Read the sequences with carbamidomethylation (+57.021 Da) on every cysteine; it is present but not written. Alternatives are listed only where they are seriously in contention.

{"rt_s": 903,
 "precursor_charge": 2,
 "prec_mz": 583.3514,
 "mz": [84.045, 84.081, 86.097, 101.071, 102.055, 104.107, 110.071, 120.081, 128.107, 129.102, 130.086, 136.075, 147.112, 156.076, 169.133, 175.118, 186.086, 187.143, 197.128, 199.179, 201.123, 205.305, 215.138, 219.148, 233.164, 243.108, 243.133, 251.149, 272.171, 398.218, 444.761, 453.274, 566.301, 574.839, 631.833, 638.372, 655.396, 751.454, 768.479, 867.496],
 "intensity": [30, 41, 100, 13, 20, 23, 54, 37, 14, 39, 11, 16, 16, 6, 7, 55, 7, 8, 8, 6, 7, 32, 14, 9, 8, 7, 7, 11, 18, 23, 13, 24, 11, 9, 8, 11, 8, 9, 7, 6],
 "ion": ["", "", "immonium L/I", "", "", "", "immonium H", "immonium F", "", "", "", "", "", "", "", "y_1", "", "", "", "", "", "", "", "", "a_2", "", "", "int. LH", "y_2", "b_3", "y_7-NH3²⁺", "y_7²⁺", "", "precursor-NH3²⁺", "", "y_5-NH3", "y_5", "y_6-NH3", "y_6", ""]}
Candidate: FLHLLNRPR (confidence 98%)
PTMs: none
Precursor error: +0.2 ppm
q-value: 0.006
Source protein: von Willebrand factor A domain-containing protein 8 (Vwa8, Q8CC88)
Location: 793-801
Species: Mus musculus
Observed mass: 1164.688 Da
Order not shown by the fragments: F1-L2, L5-R7

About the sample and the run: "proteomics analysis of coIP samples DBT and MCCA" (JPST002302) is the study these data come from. The sample is from Mus musculus. Conditions of this sample: genotype: wild type; treatment: anti-MCCA antibody pull-down. The protease here was trypsin. Instrument: Q Exactive; fragmentation: HCD.